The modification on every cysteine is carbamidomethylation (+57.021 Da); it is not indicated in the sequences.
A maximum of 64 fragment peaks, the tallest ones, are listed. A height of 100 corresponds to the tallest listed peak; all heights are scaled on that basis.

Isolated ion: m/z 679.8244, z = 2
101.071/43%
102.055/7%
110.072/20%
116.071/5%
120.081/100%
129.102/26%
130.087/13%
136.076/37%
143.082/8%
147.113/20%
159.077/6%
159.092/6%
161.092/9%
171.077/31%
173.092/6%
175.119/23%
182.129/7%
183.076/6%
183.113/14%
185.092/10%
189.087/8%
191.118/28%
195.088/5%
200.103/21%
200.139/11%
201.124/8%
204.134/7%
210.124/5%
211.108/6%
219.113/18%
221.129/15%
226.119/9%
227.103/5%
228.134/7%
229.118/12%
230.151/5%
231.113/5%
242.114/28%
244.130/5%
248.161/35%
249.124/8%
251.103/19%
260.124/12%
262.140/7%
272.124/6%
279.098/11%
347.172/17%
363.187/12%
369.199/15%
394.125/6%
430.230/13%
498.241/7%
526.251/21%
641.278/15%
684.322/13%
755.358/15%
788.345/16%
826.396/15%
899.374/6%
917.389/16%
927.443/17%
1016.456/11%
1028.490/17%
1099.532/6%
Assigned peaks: 102.055 immonium E; 110.072 immonium H; 159.092 immonium W; 161.092 a2; 171.077 b2-H2O; 175.119 y1; 189.087 b2; 226.119 internal-AAT-H2O; 242.114 b3-H2O; 244.130 internal-AAT; 260.124 b3; 369.199 y3; 498.241 y4; 684.322 y5; 755.358 y6; 826.396 y7; 927.443 y8; 1028.490 y9; 1099.532 y10
Top hit: TSAATTAAWEGHR, 99%
Mods: none | Calculated mass: 1357.6375 Da | Explained intensity: 28% | Cleavages seen: 10 of 12 | Cleavage: one end was not made by the enzyme | Order not shown by the fragments: T1-S2, G11-H12

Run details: The specimen is from Staphylococcus aureus. Proteins were proteolysed with trypsin. MS/MS acquired on Q Exactive HF.